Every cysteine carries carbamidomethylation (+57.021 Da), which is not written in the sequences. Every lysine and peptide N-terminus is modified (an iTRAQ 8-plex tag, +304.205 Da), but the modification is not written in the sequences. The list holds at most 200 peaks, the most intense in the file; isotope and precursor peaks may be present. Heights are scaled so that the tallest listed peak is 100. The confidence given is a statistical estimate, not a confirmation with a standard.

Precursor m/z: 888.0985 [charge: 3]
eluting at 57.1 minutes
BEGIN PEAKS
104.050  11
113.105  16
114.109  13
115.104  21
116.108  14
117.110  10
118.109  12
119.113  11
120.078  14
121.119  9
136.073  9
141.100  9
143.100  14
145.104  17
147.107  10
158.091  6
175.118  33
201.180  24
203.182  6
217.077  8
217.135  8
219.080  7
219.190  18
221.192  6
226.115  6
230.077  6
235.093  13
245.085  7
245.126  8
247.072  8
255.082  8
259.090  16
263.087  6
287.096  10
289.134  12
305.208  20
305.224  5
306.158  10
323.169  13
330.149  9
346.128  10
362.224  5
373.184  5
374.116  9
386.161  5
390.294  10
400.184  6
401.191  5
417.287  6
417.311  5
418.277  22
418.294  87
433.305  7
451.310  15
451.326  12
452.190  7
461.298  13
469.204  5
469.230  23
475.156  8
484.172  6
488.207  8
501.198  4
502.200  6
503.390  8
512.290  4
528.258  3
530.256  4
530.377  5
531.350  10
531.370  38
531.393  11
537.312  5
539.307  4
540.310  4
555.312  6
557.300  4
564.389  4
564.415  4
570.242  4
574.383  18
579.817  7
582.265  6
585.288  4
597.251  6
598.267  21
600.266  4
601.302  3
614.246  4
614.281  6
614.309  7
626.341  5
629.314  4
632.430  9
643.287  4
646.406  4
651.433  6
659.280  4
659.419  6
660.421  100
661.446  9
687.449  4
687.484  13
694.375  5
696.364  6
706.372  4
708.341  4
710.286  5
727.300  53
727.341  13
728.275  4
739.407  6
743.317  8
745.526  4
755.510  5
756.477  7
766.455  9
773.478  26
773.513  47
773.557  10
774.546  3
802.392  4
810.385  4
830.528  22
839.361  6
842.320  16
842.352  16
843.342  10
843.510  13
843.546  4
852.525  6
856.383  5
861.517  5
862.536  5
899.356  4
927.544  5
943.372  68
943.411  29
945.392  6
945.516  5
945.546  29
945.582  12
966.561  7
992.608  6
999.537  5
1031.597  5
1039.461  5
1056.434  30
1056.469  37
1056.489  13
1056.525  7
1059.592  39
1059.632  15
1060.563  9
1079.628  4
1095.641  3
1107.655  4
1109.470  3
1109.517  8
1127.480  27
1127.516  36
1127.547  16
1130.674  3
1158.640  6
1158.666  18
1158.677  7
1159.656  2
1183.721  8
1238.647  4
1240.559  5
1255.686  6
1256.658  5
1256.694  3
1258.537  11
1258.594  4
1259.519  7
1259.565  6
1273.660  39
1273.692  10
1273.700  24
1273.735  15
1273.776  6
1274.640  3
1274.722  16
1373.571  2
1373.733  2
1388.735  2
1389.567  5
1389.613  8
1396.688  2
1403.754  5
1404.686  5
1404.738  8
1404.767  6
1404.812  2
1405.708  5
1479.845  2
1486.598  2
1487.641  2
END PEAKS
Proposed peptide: ILELGDNVDMMALTDEEYMR, confident
Elemental formula: C106[13C]7H184N27[15N]O39S3
Theoretical neutral mass: 2661.2643 Da
Intensity explained: 47%
Bonds covered: 19 of 19
Neutral mass: 2661.274 Da
Residues whose order the peaks leave open: none
Interpreted peaks:
immonium M: 104.050
reporter: 113.105
reporter: 114.109
reporter: 115.104
reporter: 116.108
reporter: 117.110
reporter: 118.109
reporter: 119.113
reporter: 121.119
immonium Y: 136.073
y_1-NH3: 158.091
y_1: 175.118
internal DN: 230.077
internal MM-CO: 235.093
internal EE: 259.090
internal MM: 263.087
internal GDN: 287.096
y_2-NH3: 289.134
y_2: 306.158
internal DEE: 374.116
a_1: 390.294
internal LGDN: 400.184
b_1: 418.294
y_3-NH3: 452.190
y_3: 469.230
a_2: 503.390
b_2: 531.370
y_4: 598.267
a_3: 632.430
b_3: 660.421
y_5-NH3: 710.286
y_5: 727.300
b_4-H2O: 755.510
b_4: 773.513
b_5: 830.528
y_6: 842.320
b_6-H2O: 927.544
y_7: 943.372
y_16++: 945.392
b_6: 945.546
a_7: 1031.597
y_8: 1056.469
b_7: 1059.592
y_9-H2O: 1109.470
y_9: 1127.516
a_8: 1130.674
b_8: 1158.666
b_9-H2O: 1255.686
b_9-NH3: 1256.658
b_9-H2O isotope: 1256.694
y_10: 1258.537
b_9: 1273.692
y_11: 1389.567
b_10: 1404.738
y_12-H2O: 1486.598

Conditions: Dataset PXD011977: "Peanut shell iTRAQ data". Sample species: Arachis hypogaea. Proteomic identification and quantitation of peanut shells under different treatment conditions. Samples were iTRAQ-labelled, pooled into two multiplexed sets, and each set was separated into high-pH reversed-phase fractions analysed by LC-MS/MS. Sample details: run type: fraction series; material: shell; extract: high-pH reversed-phase peptide fraction; itraq channels: mixed treatment conditions. Digestion protease: trypsin. MS used: TripleTOF 5600.